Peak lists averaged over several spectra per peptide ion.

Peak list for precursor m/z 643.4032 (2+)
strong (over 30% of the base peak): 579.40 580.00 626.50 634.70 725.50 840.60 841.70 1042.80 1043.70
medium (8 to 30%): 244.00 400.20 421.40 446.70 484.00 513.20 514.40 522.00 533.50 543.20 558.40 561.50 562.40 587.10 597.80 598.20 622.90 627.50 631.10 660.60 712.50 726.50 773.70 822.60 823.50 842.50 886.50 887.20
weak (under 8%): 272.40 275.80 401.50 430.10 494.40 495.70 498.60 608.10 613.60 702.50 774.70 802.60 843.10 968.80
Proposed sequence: LGFKDVLIRPK - firm
Modifications: none
Theoretical neutral mass: 1284.7918 Da
Share of listed intensity explained: 58%
Species: Escherichia coli
Fragment matches:
mz,ion
244.00,y2
400.20,y3
626.50,y5
725.50,y6
840.60,y7
968.80,y8
558.40,y9^2
587.10,y10^2
561.50,b5
660.60,b6
773.70,b7
886.50,b8
1042.80,b9
522.00,b9^2
822.60,y7-H2O
823.50,y7-NH3
634.70,precursor-H2O^2
627.50,y5 iso1
726.50,y6 iso1
774.70,b7 iso1
841.70,y7 iso1

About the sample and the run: Organism(s): Escherichia coli. Fragmentation used: CID. Fragment tolerance: 0.5 m/z.